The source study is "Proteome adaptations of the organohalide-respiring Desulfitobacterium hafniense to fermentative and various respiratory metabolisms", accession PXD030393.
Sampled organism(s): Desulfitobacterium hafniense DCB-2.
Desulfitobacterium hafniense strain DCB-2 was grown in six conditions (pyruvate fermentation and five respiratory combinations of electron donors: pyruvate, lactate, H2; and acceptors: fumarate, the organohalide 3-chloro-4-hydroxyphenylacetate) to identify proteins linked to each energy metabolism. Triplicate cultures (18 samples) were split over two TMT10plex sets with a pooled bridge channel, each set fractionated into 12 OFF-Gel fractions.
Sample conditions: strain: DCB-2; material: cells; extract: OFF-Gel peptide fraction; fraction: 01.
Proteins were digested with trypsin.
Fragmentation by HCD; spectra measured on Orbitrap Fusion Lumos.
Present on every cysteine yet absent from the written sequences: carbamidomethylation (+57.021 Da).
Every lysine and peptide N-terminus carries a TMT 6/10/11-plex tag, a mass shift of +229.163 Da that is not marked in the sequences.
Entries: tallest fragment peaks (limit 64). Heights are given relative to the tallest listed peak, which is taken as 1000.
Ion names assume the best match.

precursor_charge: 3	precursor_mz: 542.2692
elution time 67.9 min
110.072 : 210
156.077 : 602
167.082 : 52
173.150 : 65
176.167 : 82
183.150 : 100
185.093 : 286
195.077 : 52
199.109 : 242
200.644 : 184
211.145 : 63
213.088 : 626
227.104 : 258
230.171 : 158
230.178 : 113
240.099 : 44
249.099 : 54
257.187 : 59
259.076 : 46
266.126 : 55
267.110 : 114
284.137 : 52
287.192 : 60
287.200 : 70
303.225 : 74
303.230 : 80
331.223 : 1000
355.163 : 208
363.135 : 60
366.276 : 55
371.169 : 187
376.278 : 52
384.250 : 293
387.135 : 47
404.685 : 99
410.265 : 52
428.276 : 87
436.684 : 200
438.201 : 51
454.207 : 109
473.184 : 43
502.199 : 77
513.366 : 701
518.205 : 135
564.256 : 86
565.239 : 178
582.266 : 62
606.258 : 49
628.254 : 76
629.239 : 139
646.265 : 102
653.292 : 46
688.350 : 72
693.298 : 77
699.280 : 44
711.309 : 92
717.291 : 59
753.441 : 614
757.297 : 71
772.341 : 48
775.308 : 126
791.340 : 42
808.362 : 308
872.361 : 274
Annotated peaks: 156.077 -> y1, 284.137 -> y2, 371.169 -> y3, 518.205 -> y4, 646.265 -> y5, 775.308 -> y6, 872.361 -> y7, 436.684 -> y7++, 331.223 -> b1, 428.276 -> b2, 753.441 -> b5, 266.126 -> y2-H2O, 267.110 -> y2-NH3, 454.207 -> y4-CH4SO, 582.266 -> y5-CH4SO, 628.254 -> y5-H2O, 629.239 -> y5-NH3, 711.309 -> y6-CH4SO, 757.297 -> y6-H2O, 808.362 -> y7-CH4SO, 404.685 -> y7-CH4SO++, 410.265 -> b2-H2O, 303.225 -> a1, 513.366 -> a3, 183.150 -> int. PI-CO, 185.093 -> int. PD-CO, 199.109 -> int. PE-CO, 211.145 -> int. PI, 213.088 -> int. PD, 227.104 -> int. PE, 355.163 -> int. PEQ, 363.135 -> int. QM[Oxidation]S, 502.199 -> int. PEQM[Oxidation], 717.291 -> int. PEQM[Oxidation]SQ, 110.072 -> Imm-H, 230.171 -> tag ion
Peptide call: TPIPDPEQM[Oxidation]SQH
Confidence: high, 99%
Also possible: none in contention
Monoisotopic mass: 1623.7766 Da | Share of listed intensity explained: 78% | Source protein: 3-chloro-4-hydroxyphenylacetate reductive dehalogenase (cprA, P81594) | Taxon: Desulfitobacterium hafniense